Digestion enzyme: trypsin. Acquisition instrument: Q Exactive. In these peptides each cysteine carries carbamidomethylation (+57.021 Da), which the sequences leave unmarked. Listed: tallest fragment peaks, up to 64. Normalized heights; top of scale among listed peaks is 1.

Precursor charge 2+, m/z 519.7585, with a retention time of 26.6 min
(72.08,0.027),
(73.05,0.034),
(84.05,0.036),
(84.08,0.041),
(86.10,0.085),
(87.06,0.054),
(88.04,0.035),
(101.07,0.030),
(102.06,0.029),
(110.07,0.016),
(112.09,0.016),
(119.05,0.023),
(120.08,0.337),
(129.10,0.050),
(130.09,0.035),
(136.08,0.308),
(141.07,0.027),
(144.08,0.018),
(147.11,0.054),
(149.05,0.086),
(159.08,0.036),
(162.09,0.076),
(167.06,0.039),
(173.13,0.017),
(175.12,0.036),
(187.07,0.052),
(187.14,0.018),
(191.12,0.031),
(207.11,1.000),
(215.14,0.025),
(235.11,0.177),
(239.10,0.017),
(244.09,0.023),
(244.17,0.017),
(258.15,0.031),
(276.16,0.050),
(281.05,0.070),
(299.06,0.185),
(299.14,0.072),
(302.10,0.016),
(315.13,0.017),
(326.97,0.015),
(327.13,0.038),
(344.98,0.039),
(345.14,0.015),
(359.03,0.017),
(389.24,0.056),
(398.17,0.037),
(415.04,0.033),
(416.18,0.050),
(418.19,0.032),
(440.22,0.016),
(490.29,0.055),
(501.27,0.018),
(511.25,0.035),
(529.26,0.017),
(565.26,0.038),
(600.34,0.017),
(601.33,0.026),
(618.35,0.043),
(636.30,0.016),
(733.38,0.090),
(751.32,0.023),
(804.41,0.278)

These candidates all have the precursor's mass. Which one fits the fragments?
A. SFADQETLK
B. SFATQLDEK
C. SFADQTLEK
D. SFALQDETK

Choice C (SFADQTLEK).

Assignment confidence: 0.99
Fragment matches: 84.05 is imm E-H2O, 84.08 is imm K-NH3, 86.10 is imm L/I, 88.04 is imm D, 101.07 is imm Q, 102.06 is imm E, 120.08 is imm F, 129.10 is y1-H2O+, 130.09 is y1-NH3+, 147.11 is y1+, 159.08 is int(AD-CO), 187.07 is int(AD), 187.14 is int(TL-CO), 207.11 is a2+, 215.14 is int(TL), 235.11 is b2+, 244.09 is int(DQ), 258.15 is y2-H2O+, 276.16 is y2+, 315.13 is int(ADQ), 327.13 is int(DQT-H2O), 345.14 is int(DQT), 389.24 is y3+, 416.18 is int(ADQT), 490.29 is y4+, 600.34 is y5-H2O+, 601.33 is y5-NH3+, 618.35 is y5+, 733.38 is y6+, 804.41 is y7+